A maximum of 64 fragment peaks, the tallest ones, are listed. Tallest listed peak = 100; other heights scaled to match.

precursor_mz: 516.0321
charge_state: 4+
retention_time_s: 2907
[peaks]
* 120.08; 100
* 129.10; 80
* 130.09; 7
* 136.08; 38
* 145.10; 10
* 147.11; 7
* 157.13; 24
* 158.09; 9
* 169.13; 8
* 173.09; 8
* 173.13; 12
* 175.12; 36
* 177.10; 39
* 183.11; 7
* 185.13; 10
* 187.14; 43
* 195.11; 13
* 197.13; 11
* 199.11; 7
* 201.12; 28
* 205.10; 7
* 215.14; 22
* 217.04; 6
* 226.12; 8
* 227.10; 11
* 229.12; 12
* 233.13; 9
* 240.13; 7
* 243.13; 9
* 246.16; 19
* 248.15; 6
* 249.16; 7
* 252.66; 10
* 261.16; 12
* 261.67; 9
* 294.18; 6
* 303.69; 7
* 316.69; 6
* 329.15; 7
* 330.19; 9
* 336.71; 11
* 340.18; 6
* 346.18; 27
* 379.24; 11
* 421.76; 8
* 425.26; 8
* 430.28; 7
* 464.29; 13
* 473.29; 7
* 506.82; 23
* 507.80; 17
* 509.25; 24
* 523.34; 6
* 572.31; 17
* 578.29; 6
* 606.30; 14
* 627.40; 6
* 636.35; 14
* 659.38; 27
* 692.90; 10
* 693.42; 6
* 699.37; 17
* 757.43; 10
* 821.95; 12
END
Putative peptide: not identified

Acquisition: Proteolysis: trypsin. Spectra were acquired by HCD fragmentation; the instrument was Q Exactive.